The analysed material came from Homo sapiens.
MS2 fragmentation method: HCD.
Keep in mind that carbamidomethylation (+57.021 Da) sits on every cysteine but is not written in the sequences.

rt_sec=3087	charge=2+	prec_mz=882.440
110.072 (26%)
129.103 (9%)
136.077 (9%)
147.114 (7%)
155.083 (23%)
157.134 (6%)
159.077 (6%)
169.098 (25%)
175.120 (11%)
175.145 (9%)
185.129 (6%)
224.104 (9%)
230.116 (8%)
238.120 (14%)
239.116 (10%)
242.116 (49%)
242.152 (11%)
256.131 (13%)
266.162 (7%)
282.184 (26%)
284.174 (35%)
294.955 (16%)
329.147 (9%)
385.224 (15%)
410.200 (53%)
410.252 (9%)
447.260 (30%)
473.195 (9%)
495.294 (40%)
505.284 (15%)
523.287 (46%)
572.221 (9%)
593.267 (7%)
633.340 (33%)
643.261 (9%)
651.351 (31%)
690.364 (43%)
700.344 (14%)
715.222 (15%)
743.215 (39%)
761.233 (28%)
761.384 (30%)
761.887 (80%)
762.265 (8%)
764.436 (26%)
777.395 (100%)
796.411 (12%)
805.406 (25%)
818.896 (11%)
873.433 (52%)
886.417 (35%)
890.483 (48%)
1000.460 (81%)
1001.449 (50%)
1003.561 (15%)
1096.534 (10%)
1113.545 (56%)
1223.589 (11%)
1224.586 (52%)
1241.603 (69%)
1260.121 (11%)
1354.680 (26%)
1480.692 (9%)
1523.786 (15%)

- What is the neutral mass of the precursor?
  M = (m/z − 1.00728) × 2 = 1762.865 Da.

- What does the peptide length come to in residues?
  A total of 16 residues.

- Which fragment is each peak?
  y8 = 1000.460, y13++ = 761.887, y10 = 1241.603, y9 = 1113.545, b5 = 410.200, y10-NH3 = 1224.586, precursor-H2O++ = 873.433, b3 = 242.116, b6 = 523.287, a6 = 495.294, y2 = 284.174, y7 = 886.417, b7-H2O = 633.340, b7 = 651.351, internal PAI = 282.184, y11 = 1354.680, b8 = 764.436, imm(H) = 110.072, internal PA = 169.098, y14++ = 805.406, b2 = 155.083, b6-H2O = 505.284, y3 = 385.224, y5 = 700.344, internal SPA-H2O = 238.120, internal SPA = 256.131, y14-H2O++ = 796.411, internal IQ = 242.152, y10-H2O = 1223.589, y9-NH3 = 1096.534, internal TH = 239.116, y1-H2O = 129.103, b14 = 1480.692, b3-H2O = 224.104, y1 = 147.114, y2-H2O = 266.162, internal AI-CO = 157.134, internal AI = 185.129

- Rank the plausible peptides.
  PGSPAIQINGEWETHK, probability 90%

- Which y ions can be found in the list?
  y1, y2, y3, y5, y7, y8, y9, y10, y11, y13 and y14.

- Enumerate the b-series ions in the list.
  b2, b3, b5, b6, b7, b8 and b14.

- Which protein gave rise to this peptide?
  Rho GTPase-activating protein 12 (ARHGAP12, Q8IWW6), residues 260 to 275.

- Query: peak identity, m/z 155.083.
  The identity of the m/z 155.083 peak is b2: the first 2 residues (PG), charge 1+.